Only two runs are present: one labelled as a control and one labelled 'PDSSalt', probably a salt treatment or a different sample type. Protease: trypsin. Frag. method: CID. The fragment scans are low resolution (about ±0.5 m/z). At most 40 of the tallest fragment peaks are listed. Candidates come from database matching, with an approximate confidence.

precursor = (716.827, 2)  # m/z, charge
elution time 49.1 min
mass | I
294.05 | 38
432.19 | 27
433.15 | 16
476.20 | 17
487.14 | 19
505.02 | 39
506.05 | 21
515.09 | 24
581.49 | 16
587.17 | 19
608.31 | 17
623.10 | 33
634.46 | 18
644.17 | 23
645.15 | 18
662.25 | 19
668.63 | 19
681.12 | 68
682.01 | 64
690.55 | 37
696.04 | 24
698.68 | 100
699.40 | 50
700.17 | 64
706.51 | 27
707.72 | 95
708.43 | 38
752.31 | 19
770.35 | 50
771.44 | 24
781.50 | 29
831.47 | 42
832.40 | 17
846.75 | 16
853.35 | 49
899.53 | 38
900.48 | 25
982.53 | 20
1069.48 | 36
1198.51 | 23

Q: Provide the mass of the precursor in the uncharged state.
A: Subtract 1.00728 from the m/z and multiply the result by 2: 1431.639 Da.

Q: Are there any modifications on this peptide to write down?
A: The answer is no.

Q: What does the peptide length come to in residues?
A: Residue count: 12.

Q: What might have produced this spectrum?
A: FSESETEFSELK
Confidence in the match: secure

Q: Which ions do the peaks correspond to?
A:
707.72,precursor-H2O++
681.12,b6
853.35,y7
1069.48,y9
623.10,y5
1198.51,y10
982.53,y8
752.31,y6
634.46,y11-H2O++
476.20,y4

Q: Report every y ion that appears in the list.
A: y4, y5, y6, y7, y8, y9 and y10.

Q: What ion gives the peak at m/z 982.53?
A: m/z 982.53 is identified as y8, representing the last 8 residues (ETEFSELK), charge 1+.